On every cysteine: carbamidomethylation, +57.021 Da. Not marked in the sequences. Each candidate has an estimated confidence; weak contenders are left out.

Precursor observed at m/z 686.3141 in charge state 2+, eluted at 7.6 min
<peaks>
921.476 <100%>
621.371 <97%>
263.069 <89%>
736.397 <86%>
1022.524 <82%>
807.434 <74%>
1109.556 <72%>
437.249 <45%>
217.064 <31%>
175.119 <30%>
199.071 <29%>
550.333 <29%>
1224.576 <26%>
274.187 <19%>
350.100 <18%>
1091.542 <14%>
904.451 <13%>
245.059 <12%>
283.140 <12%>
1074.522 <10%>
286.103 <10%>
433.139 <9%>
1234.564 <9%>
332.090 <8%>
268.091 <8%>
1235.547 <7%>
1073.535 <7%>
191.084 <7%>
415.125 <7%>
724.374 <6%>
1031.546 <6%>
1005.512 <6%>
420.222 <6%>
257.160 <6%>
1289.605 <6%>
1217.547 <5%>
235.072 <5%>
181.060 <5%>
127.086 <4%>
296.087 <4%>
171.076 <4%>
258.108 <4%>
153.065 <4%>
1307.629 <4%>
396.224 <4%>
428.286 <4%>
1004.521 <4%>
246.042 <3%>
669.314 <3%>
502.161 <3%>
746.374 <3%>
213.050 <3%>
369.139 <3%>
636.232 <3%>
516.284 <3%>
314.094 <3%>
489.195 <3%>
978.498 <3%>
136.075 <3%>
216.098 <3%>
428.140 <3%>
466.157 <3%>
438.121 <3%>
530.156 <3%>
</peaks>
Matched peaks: 175.12 [y1]; 274.19 [y2]; 437.25 [y3]; 550.33 [y4]; 621.37 [y5]; 736.40 [y6]; 807.43 [y7]; 921.48 [y8]; 1022.52 [y9]; 1109.56 [y10]; 1224.58 [y11]; 263.07 [b2]; 350.10 [b3]; 636.23 [b6]; 257.16 [y2-NH3]; 420.22 [y3-NH3]; 904.45 [y8-NH3]; 1004.52 [y9-H2O]; 1091.54 [y10-H2O]; 199.07 [b2-CH4SO]; 245.06 [b2-H2O]; 286.10 [b3-CH4SO]; 332.09 [b3-H2O]; 433.14 [b4-H2O]; 235.07 [a2]; 216.10 [TN internal]; 258.11 [ADA internal]; 136.08 [immonium Y]
Possible identities:
- M(+15.99)DSTNADALYVR 0.99
Mods: oxidation on M1
Chemical formula: C56H90N16O22S
Calculated mass: 1370.6136 Da
Mass error: +0.0 ppm
Bonds covered: 11 of 11
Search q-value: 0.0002
Stretches of unproven order: none

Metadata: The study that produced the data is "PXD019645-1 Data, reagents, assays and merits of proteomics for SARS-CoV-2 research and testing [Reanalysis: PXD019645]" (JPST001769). Digest: trypsin. Data were collected on Orbitrap Fusion Lumos.